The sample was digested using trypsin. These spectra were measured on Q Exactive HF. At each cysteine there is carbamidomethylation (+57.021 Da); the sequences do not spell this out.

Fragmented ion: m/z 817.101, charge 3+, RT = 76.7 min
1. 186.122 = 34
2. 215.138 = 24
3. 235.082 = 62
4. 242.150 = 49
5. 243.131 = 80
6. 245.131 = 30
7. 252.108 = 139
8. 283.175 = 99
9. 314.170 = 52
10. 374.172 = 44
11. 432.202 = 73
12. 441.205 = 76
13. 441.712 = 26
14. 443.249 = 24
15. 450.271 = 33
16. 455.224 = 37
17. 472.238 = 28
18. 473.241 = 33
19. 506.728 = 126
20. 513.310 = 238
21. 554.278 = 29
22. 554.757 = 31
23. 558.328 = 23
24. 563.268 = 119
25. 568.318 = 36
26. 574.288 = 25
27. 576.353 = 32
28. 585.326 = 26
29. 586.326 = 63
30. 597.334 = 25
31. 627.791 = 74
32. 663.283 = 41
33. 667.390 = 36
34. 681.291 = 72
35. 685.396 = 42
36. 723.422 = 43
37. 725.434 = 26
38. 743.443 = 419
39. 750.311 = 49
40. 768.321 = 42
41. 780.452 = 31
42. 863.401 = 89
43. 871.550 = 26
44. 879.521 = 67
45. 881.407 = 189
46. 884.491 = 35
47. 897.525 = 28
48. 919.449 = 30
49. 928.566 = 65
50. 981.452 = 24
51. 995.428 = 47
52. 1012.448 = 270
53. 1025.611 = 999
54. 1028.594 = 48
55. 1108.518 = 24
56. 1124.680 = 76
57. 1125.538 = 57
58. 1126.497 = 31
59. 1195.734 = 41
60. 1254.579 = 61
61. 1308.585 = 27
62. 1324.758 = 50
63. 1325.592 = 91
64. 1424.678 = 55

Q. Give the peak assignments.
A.
450.271: y4
743.443: y7 +PPV
928.566: y9 +GK
1025.611: y10 +P
513.310: y10^2
1124.680: y11 +V
1324.758: y13 +EA
252.108: b2 +NH
681.291: b6
768.321: b7 +S
881.407: b8 +L
441.205: b8^2
1012.448: b9 +M
506.728: b9^2
1125.538: b10 +L
563.268: b10^2
1254.579: b11 +E
627.791: b11^2
1424.678: b13 +AV
235.082: b2-17
663.283: b6-18
750.311: b7-18
863.401: b8-18
432.202: b8-18^2
995.428: b9-17
1108.518: b10-17
554.757: b10-17^2
1308.585: b12-17
186.122: int GK
215.138: int LE-28
243.131: int LE
245.131: int LM
283.175: int PGK
314.170: int LEA
374.172: int MLE
576.353: int PGKPPV
597.334: int PPVFGV

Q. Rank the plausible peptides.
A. NHNDTVSLMLEAVPGKPPVFGVK
Assignment confidence: firm

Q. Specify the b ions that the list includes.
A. b2, b6, b7, b8, b9, b10, b11 and b13.

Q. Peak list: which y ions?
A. y4, y7, y9, y10, y11 and y13.

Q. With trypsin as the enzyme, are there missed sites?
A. Count: 0.

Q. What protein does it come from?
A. Uncharacterized protein (A0A7M7LKT4), residues 420 to 442; number of other genes with the same peptide: 1.